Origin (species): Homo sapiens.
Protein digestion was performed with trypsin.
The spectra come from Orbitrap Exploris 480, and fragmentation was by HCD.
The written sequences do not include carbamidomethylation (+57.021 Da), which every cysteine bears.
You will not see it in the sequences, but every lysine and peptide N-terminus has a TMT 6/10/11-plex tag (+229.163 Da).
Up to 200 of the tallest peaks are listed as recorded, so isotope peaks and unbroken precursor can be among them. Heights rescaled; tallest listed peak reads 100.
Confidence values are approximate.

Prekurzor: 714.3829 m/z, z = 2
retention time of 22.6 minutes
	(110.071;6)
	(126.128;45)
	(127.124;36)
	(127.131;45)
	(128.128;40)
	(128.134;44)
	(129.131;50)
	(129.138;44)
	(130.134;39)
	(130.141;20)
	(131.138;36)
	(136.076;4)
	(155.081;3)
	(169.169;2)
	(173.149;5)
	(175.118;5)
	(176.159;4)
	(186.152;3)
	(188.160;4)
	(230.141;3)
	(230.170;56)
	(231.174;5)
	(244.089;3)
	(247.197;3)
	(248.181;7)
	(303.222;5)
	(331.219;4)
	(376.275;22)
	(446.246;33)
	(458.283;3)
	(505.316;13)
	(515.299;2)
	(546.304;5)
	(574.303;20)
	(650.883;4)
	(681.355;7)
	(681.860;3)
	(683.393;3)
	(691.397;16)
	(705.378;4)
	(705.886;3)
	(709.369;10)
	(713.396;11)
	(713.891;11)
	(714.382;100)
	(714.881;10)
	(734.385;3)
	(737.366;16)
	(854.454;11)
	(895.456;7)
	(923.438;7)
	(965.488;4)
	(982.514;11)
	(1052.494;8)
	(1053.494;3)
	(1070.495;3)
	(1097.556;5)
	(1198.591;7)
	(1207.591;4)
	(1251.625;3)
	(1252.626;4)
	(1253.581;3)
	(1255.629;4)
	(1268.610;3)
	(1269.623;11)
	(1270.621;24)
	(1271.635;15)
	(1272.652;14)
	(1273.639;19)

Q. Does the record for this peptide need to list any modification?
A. No, none to report.

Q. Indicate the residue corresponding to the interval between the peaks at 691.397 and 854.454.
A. Difference 163.057, in line with tyrosine (Y) (residue mass 163.063).

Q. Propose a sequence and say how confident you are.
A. {"TDQYWEK": 0.99}

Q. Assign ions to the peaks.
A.
- 376.275: y_1 +K
- 505.316: y_2 +E
- 691.397: y_3 +W
- 854.454: y_4 +Y
- 982.514: y_5 +Q
- 1097.556: y_6 +D
- 331.219: b_1 +T
- 446.246: b_2 +D
- 574.303: b_3 +Q
- 737.366: b_4 +Y
- 923.438: b_5 +W
- 1052.494: b_6 +E
- 965.488: y_5-NH3
- 303.222: a_1
- 546.304: a_3
- 709.369: a_4
- 895.456: a_5
- 705.378: p-H2O^2
- 714.382: p^2
- 136.076: Imm-Y
- 230.170: intact tag
- 126.128: tag reporter
- 127.124: tag reporter
- 127.131: tag reporter
- 128.128: tag reporter
- 128.134: tag reporter
- 129.131: tag reporter
- 129.138: tag reporter
- 130.134: tag reporter
- 130.141: tag reporter
- 131.138: tag reporter
- 231.174: intact tag 13C
- 705.886: p-H2O^2 13C
- 714.881: p^2 13C
- 1053.494: b_6 13C

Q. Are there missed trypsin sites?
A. No.

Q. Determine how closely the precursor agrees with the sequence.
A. The theoretical value, m/z 714.3822, yields a relative error of +1.0 ppm.

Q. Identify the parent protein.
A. Cathepsin B (CTSB, P07858), residues 332 to 338.